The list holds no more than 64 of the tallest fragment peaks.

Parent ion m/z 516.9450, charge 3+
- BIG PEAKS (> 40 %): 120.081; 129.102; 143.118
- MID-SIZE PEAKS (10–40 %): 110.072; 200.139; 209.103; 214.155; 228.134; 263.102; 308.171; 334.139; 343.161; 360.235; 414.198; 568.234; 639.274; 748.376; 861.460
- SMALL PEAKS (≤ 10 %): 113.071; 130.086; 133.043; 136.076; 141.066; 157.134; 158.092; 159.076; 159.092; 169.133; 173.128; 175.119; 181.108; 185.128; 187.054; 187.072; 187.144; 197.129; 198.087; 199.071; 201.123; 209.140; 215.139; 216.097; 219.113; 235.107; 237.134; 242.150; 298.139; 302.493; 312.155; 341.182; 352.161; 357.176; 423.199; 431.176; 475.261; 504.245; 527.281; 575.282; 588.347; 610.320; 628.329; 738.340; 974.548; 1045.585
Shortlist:
1) [Carbamidomethyl]-LADFALLC[Carbamidomethyl]LDGKR | 70%
Precursor neutral mass: 1547.813 Da
Peak assignments:
- imm(F), 120.08
- imm(C(cam)), 133.04
- a1, 143.12
- y1-NH3, 158.09
- y1, 175.12
- a2, 214.16
- b2, 242.15
- internal-ADF, 334.14
- b3, 357.18
- y3, 360.24
- y4, 475.26
- b4, 504.25
- b5, 575.28
- y5, 588.35
- y6, 748.38
- y7, 861.46
- y8, 974.55
- y9, 1045.59

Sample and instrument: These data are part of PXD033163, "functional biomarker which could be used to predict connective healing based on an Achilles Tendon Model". Sample source (organism): Homo sapiens. The sample: material: Achilles tendon biopsy; clinical group: acute Achilles tendon rupture; method: C18 nanoLC, Q Exactive HF, data-dependent HCD. Enzyme used for proteolysis: trypsin. Ions fragmented via HCD.